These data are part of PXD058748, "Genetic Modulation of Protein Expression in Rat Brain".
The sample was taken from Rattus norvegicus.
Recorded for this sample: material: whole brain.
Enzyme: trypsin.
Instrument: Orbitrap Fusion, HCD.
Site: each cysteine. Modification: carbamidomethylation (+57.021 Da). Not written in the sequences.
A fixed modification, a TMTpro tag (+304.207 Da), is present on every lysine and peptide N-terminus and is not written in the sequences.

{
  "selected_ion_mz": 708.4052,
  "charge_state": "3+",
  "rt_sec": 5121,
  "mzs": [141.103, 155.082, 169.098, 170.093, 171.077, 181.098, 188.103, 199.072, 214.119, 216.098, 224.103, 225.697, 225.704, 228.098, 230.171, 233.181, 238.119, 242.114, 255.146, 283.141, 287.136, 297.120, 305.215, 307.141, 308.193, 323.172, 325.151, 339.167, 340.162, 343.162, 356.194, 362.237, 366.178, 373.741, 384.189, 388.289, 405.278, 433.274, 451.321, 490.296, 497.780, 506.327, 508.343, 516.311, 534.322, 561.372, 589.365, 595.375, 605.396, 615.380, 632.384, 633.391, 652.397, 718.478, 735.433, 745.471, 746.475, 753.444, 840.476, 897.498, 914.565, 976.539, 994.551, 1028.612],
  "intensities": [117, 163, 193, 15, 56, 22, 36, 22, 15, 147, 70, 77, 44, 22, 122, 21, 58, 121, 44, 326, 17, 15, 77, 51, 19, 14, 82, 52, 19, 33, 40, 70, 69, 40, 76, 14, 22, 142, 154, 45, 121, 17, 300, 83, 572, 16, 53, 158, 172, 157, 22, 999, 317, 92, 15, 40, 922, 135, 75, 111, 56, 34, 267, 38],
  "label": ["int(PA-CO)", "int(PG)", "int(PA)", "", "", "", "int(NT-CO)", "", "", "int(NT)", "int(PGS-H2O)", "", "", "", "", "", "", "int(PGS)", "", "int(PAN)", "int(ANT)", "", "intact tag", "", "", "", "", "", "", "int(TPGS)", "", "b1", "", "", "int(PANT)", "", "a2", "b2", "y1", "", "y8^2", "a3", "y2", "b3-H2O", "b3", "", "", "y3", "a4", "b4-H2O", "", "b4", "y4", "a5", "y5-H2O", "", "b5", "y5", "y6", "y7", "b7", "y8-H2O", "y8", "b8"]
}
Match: GATVLPANTPGSTGSGK - 99%
Elemental formula: C79[13C]14H157N21[15N]4O30 | Share of listed intensity explained: 85% | Backbone bonds with an ion: 15 of 16 | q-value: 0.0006 | From protein: Oxysterol-binding protein (Osbp, D4A9D8) | Position in protein: 322-338 | Protein's organism: Rattus norvegicus | Precursor neutral mass: 2122.194 Da | Residues whose order the peaks leave open: P6-A7